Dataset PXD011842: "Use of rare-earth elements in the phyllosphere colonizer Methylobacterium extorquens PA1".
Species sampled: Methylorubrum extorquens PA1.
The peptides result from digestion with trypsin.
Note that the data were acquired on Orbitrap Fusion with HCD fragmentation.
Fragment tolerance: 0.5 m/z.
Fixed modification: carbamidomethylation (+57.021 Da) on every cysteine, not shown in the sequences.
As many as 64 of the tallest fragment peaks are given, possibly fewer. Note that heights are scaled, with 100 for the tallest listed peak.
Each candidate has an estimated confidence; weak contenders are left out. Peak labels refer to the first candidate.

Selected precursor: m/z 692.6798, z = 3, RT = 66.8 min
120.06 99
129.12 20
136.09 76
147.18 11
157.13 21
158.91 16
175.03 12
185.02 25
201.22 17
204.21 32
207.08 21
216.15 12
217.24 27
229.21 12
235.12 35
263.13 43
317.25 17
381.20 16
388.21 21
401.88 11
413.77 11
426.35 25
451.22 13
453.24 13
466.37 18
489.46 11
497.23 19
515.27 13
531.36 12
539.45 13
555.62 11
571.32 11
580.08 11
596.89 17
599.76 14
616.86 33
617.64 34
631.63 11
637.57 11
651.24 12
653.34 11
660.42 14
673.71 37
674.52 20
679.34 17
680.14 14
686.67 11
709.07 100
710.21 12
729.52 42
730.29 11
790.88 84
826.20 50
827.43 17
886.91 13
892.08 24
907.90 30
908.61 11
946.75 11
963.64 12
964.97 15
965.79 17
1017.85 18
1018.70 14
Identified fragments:
y1 147.18
y2 204.21
y3 317.25
y4 388.21
y5 489.46
y12(2+) 616.86
y13(2+) 673.71
y14(2+) 709.07
y15(2+) 790.88
y16(2+) 826.20
y17(2+) 907.90
y18(2+) 964.97
b2 263.13
b3 426.35
b4 497.23
b5 660.42
y1-H2O 129.12
a2 235.12
F immonium 120.06
Y immonium 136.09
Candidate sequences: {"FDYAYALSKDEGVQTALGK": "99%"}
Mass error: -1.7 ppm
Cleavages seen: 12 of 18
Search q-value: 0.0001
Organism: Methylorubrum extorquens
Observed mass: 2075.018 Da
Order taken from the database: S8-Q14